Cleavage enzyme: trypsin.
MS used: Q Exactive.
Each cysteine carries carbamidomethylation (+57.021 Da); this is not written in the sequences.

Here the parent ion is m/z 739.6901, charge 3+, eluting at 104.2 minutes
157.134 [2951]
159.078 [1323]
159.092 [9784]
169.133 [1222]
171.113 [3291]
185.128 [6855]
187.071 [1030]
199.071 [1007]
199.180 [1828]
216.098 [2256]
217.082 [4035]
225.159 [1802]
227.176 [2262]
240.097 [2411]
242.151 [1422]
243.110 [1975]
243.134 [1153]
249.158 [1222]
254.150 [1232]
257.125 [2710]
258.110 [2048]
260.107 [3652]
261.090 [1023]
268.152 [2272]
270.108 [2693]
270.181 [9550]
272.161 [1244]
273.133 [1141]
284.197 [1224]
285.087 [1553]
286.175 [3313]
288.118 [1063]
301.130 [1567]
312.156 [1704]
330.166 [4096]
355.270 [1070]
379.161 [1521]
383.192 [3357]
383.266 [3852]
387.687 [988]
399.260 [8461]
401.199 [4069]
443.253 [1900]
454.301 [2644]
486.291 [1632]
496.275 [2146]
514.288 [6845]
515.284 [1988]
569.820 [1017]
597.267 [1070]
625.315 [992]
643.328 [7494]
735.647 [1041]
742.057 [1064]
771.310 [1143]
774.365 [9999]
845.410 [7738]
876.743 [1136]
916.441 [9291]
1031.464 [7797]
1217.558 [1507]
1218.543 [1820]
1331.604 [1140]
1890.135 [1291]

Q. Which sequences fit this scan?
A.
- LASEILMQNWDAAMEDLTR[+10.0083], 99%

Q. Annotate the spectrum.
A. a2+ (157.13), int AS (159.08), immonium W (159.09), b2+ (185.13), int DA (187.07), int SE-H2O (199.07), int IL-CO (199.18), int SE (217.08), int IL (227.18), int QN (243.11), int EI (243.13), b3-H2O+ (254.15), int DAA (258.11), int MQ (260.11), int ME (261.09), int ASE-H2O (270.11), b3+ (272.16), int NW-CO (273.13), y2+ (286.18), int ASE (288.12), int NW (301.13), int SEI-H2O (312.16), int SEI (330.17), b4-H2O+ (383.19), y6++ (387.69), y3+ (399.26), b4+ (401.20), int SEIL (443.25), a5+ (486.29), b5-H2O+ (496.28), b5+ (514.29), y5-H2O+ (625.32), y5+ (643.33), y6+ (774.37), y7+ (845.41), y8+ (916.44), y9+ (1031.46), y10+ (1217.56), y11+ (1331.60)